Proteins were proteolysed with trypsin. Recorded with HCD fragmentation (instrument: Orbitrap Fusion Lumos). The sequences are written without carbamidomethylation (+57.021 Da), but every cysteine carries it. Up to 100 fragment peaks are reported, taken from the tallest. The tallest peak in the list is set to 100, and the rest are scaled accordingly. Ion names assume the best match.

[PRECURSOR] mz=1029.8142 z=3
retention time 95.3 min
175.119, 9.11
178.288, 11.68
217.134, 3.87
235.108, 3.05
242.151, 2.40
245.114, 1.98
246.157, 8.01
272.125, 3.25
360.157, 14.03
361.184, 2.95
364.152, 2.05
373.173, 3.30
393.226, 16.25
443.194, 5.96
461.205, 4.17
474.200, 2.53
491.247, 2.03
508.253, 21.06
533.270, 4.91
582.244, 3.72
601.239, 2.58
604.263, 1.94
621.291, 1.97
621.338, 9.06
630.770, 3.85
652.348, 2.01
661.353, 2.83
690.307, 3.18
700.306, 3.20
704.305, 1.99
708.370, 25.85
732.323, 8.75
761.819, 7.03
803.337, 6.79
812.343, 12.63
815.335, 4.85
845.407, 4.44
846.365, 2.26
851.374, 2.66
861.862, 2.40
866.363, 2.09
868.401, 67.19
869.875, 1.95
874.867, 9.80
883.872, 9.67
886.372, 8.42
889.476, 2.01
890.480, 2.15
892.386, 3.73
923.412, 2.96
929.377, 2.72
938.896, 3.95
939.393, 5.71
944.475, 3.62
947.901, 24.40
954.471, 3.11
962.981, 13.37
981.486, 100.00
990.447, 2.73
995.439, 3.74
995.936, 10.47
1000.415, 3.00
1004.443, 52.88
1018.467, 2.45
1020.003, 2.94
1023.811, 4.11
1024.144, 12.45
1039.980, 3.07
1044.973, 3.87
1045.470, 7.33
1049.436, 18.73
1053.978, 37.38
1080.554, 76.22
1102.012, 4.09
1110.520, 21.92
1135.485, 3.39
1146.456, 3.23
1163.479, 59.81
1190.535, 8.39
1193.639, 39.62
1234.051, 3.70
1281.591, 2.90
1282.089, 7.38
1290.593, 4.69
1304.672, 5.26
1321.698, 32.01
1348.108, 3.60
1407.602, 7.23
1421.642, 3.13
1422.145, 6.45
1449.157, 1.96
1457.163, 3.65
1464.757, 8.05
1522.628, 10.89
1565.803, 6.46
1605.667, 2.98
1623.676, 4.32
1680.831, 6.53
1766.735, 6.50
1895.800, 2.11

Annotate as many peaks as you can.
175.119 = y1 | 235.108 = b2 | 242.151 = int(QL) | 245.114 = int(TE[Methyl]) | 246.157 = y2 | 272.125 = int(E[Methyl]Q) | 360.157 = int(PFD) | 364.152 = b3 | 373.173 = int(TE[Methyl]Q) | 393.226 = y3 | 461.205 = int(PFDT) | 474.200 = int(NPFD) | 491.247 = y8 2+ | 508.253 = y4 | 582.244 = b10 2+ | 604.263 = int(PFDTE[Methyl]) | 621.338 = y5 | 630.770 = b11 2+ | 652.348 = y11-H2O 2+ | 661.353 = y11 2+ | 700.306 = b6 | 704.305 = b12 2+ | 708.370 = y6 | 732.323 = int(PFDTE[Methyl]Q) | 761.819 = b13 2+ | 803.337 = b14-H2O 2+ | 812.343 = b14 2+ | 815.335 = b7 | 851.374 = y7-NH3 | 868.401 = y7 | 874.867 = b15-H2O 2+ | 883.872 = b15 2+ | 886.372 = b8 | 938.896 = b16-H2O 2+ | 939.393 = b16-NH3 2+ | 947.901 = b16 2+ | 954.471 = y16-NH3 2+ | 962.981 = y16 2+ | 981.486 = y8 | 995.439 = b17-H2O 2+ | 995.936 = b17-NH3 2+ | 1004.443 = b17 2+ | 1020.003 = y17 2+ | 1023.811 = p-H2O 3+ | 1024.144 = p-NH3 3+ | 1044.973 = b18-H2O 2+ | 1045.470 = b18-NH3 2+ | 1049.436 = b9 | 1053.978 = b18 2+ | 1080.554 = y9 | 1102.012 = b19-NH3 2+ | 1110.520 = b19 2+ | 1135.485 = a10 | 1146.456 = b10-NH3 | 1163.479 = b10 | 1190.535 = b20 2+ | 1193.639 = y10 | 1234.051 = b21 2+ | 1281.591 = b22-H2O 2+ | 1282.089 = b22-NH3 2+ | 1290.593 = b22 2+ | 1304.672 = y11-NH3 | 1321.698 = y11 | 1348.108 = b23 2+ | 1407.602 = b12 | 1421.642 = b24 2+ | 1422.145 = b24 2+ isotope | 1457.163 = b25 2+ | 1464.757 = y12 | 1522.628 = b13 | 1565.803 = y13 | 1605.667 = b14-H2O | 1623.676 = b14 | 1680.831 = y14 | 1766.735 = b15

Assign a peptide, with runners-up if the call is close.
YAEAQHDAYNPFDTE[Methyl]QLVICSLDFAR (probable)